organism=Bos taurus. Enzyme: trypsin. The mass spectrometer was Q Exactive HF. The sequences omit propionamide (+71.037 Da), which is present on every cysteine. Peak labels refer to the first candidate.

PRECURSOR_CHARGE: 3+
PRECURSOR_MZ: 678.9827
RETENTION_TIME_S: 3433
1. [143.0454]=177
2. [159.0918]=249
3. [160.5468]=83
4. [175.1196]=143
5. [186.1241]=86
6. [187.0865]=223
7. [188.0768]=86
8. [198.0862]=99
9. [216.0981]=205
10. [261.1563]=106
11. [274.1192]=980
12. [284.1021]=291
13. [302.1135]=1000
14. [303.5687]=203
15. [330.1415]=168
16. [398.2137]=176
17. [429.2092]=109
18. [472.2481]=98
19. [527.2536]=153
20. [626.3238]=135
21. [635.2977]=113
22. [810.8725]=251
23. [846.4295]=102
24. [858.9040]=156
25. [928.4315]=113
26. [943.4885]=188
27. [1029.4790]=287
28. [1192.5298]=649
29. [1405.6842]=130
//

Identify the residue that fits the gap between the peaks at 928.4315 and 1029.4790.
The gap amounts to 101.0475; the matching residue is threonine (T) at residue mass 101.0477.

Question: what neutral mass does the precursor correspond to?
Multiplying (m/z − 1.00728) by 3 gives a neutral mass of 2033.926 Da.

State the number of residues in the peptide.
Length: 16 residues.

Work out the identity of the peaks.
y2 +NK (261.1563), y3 +H (398.2137), y4 +E (527.2536), y5 +V (626.3238), y7 +CQ (928.4315), y8 +T (1029.4790), y9 +Y (1192.5298), y13 2+ (810.8725), b2 +DW (302.1135), y14-NH3 2+ (858.9040), b2-H2O (284.1021), a2 (274.1192), int SQ-H2O (198.0862), int SQ (216.0981), int SQN (330.1415), int SQNV (429.2092), imm(W) (159.0918)

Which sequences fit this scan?
  DWLSQNVYTCQVEHNK: 0.99

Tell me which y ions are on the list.
y2, y3, y4, y5, y7, y8, y9 and y13.